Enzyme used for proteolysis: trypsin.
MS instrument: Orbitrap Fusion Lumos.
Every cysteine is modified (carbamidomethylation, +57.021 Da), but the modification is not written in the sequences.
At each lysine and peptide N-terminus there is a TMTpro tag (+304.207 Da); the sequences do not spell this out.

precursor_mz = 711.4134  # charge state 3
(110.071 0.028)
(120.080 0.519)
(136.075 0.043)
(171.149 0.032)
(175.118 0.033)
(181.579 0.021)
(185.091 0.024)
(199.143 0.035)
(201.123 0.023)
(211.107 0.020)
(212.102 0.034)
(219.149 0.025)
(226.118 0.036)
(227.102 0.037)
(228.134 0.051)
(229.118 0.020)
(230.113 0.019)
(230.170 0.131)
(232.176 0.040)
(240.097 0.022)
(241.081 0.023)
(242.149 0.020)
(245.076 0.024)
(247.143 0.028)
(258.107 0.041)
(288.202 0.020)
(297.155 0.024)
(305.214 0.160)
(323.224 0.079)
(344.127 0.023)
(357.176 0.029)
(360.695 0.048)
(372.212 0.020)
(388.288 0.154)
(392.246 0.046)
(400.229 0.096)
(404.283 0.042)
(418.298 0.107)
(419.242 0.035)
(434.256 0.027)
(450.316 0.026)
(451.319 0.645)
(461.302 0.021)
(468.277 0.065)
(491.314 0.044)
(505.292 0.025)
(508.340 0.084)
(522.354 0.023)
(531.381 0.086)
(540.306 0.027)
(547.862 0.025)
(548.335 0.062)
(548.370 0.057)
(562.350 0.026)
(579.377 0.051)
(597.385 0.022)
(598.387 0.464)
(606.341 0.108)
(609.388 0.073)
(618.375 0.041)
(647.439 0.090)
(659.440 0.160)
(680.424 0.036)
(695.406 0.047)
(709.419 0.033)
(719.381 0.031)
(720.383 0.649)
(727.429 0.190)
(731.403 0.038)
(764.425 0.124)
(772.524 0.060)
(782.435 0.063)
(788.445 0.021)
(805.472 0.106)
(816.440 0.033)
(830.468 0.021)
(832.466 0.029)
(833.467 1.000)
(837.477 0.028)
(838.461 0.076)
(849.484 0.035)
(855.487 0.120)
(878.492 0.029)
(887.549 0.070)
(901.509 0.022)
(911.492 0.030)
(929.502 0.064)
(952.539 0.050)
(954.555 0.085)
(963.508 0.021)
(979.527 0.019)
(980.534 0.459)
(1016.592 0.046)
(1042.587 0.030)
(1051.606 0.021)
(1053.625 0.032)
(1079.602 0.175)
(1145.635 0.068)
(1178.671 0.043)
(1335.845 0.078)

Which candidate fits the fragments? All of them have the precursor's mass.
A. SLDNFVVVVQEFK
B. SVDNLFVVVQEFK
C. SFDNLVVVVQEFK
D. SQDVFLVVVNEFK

Final answer: B, SVDNLFVVVQEFK. Totals of matched b and y ions: 10 for A, 14 for B, 10 for C and 4 for D.

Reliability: 99%
Fragment annotation: [(833.467, "b5"), (720.383, "b4"), (451.319, "y1"), (120.080, "F immonium"), (598.387, "y2"), (980.534, "b6"), (727.429, "y3"), (1079.602, "b7"), (305.214, "cleaved tag"), (855.487, "y4"), (606.341, "b3"), (805.472, "a5"), (954.555, "y5"), (838.461, "y4-NH3"), (228.134, "internal NL"), (952.539, "a6"), (392.246, "b1"), (491.314, "b2"), (1178.671, "b8"), (258.107, "internal QE"), (199.143, "internal VV"), (419.242, "y4-H2O^2"), (709.419, "y3-H2O"), (816.440, "b5-NH3"), (171.149, "internal VV-CO"), (1053.625, "y6"), (357.176, "internal VQE"), (247.143, "internal FV"), (837.477, "y4-H2O"), (219.149, "internal FV-CO"), (240.097, "internal QE-H2O"), (963.508, "b6-NH3"), (1051.606, "a7"), (230.113, "internal QE-CO")]